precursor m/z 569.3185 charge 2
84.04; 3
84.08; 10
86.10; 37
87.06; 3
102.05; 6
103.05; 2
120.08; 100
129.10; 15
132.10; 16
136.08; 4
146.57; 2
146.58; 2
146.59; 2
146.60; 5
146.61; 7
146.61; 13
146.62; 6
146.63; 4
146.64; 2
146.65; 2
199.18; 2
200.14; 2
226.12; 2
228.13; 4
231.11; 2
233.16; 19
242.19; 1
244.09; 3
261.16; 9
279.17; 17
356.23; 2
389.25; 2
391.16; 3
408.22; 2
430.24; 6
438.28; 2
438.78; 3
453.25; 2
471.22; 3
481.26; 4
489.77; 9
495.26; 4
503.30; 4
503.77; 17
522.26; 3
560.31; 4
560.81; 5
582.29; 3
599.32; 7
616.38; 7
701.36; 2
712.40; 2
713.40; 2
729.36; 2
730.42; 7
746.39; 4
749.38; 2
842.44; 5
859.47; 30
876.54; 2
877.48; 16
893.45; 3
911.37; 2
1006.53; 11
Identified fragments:
imm F 120.08
imm L/I 86.10
b7 859.47
a2 233.16
y2 279.17
b8++ 503.77
y7 877.48
y1 132.10
b8 1006.53
imm K-NH3 84.08
b2 261.16
b5 616.38
b6 730.42
b7++ 430.24
imm E 102.05
parent-NH3++ 560.81
b7-NH3 842.44
b8-NH3++ 495.26
parent-H2O++ 560.31
b4 503.30
int(NL) 228.13
imm E-H2O 84.04
int(NE) 244.09
int(NLNE) 471.22
int(NEF) 391.16
y4 522.26
imm N 87.06
y6 749.38
int(NL-CO) 200.14
int(LKN) 356.23
b6-NH3 713.40
b3 389.25
int(LK) 242.19
Candidate sequences: {"FLKNLNEFL": "99%"}
PTMs: none | Elemental formula: C55H84N12O14 | Error: -0.5 ppm | Share of listed intensity explained: 75% | Backbone bonds with an ion: 7 of 8

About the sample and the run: Sample species: Homo sapiens. Sample details: run type: fraction series; strain: SK-N-MC expressing HLA-A*02:01; material: cells; health: Ewing sarcoma; treatment: interferon gamma; dose: 100 IU/mL; time: 24 h; extract: HLA class I peptides (bb7.2 immunoprecipitation); fraction: 2. Digestion enzyme: none used. The instrument was Orbitrap Fusion, and the fragmentation method was HCD.